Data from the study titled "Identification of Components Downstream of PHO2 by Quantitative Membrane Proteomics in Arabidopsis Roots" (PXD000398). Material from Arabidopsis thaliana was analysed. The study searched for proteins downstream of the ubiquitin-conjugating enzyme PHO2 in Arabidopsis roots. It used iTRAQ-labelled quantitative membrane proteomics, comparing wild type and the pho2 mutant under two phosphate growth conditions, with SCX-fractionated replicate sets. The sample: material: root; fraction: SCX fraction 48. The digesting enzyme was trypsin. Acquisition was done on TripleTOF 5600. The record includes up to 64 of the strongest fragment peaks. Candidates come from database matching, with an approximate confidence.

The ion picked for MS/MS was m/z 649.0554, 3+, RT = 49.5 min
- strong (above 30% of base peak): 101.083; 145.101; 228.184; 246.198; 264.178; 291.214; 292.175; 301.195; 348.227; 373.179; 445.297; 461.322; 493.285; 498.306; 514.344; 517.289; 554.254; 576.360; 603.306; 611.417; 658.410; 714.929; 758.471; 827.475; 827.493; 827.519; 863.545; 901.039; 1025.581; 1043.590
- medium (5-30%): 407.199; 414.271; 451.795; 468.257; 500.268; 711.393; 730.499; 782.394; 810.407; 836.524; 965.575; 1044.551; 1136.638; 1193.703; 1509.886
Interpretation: [+144.1021]-FPQLK[+144.1021]PQEIDGIK[+144.1021] (good)
Monoisotopic mass: 1944.1410 Da
Mass error: +1.7 ppm
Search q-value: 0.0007
Observed mass: 1944.144 Da
What each peak is: 291.214: y1; 461.322: y3; 1043.590: y8; 714.929: y10++; 827.493: y12++; 292.175: b1; 517.289: b3; 451.795: b5++; 1025.581: y8-H2O; 500.268: b3-NH3; 264.178: a1; 514.344: internal-QLK[+144.1021]